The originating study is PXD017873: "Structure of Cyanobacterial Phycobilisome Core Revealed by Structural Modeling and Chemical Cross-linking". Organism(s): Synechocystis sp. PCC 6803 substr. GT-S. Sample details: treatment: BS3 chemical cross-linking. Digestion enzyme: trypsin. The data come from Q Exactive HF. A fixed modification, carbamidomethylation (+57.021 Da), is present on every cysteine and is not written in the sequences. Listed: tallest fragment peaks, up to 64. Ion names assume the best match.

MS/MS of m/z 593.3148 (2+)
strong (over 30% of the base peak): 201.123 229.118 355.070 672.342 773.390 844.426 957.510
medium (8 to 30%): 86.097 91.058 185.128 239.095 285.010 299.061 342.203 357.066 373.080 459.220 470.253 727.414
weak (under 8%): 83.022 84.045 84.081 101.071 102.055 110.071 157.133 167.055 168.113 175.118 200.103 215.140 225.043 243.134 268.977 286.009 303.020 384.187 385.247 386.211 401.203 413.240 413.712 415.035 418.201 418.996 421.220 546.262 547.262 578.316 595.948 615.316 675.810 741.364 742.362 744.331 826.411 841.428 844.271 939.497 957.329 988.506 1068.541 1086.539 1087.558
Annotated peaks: 459.22 is y5, 615.32 is y6, 672.34 is y7, 773.39 is y8, 844.43 is y9, 957.51 is y10, 229.12 is b2, 342.20 is b3, 413.24 is b4, 727.41 is b7, 826.41 is y9-18, 413.71 is y9-18^2, 939.50 is y10-18, 470.25 is y10-18^2, 1068.54 is y11-18, 201.12 is a2, 385.25 is a4, 157.13 is int. LA-28, 185.13 is int. LA, 215.14 is int. EL-28, 243.13 is int. EL, 84.05 is imm(E-18), 86.10 is imm(L/I), 102.06 is imm(E)
First choice: VELATGRPGTNA [0.99]
Modifications: none; Molecular formula: C49H84N16O18; Precursor mass error: +0.1 ppm; Intensity explained: 62%; Protein match: Phycobilisome 7.8 kDa linker polypeptide, allophycocyanin-associated, core (apcC, Q01950); Taxon: Synechocystis sp.; Neutral mass: 1184.615 Da; Specificity: one end was not made by the enzyme; Residues the ladder does not order: V1-E2, P8-A12